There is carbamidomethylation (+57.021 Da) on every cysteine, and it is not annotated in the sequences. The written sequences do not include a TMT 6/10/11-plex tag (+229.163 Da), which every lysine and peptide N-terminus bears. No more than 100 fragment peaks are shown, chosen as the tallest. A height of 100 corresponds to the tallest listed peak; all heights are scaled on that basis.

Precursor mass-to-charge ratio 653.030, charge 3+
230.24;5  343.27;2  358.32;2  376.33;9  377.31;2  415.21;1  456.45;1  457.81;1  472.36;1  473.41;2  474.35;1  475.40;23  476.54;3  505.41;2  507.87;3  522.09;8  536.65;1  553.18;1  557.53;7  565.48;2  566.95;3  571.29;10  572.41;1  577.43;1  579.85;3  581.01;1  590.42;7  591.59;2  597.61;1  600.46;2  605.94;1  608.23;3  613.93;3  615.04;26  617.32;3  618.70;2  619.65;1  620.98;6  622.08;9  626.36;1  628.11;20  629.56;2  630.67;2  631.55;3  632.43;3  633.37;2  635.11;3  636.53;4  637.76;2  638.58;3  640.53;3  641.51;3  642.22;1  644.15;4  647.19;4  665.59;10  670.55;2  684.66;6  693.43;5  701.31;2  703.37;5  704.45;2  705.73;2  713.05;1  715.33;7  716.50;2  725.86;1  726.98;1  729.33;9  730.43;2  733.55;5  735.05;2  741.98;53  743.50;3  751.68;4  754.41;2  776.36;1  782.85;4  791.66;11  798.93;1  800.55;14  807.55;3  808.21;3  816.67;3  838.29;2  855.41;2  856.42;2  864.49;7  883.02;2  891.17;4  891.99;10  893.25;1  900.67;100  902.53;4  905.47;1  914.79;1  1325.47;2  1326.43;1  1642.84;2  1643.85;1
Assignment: QNQEYQVLLDVK with a sodium ion in place of a proton (+21.982 Da); the site is not settled, probable
Neutral mass: 1956.068 Da
Peaks accounted for:
y1 376.33
y1 13C 377.31
y2 475.40
y2 13C 476.54
b6^2 522.09
b7^2 571.29
y3 590.42
y3 13C 591.59
b3 600.46
b8^2 628.11
p-18^3 647.19
y9-18^2 670.55
b9^2 684.66
y4 703.37
y4 13C 704.45
b10^2 741.98
y10^2 743.50
b11^2 or y11-18^2 791.66
y11^2 800.55
y5 816.67

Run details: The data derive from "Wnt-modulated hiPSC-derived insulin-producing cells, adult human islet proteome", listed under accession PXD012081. organism=Homo sapiens. Sample conditions: run type: fraction series; material: hiPSC-derived pancreatic endocrine cells and adult pancreatic islets (mixed in TMT pool); extract: basic pH reversed-phase peptide fraction. Cleavage enzyme: trypsin. Spectra were acquired by CID fragmentation; the instrument was Orbitrap Fusion. Fragment m/z values are accurate only to about 0.5.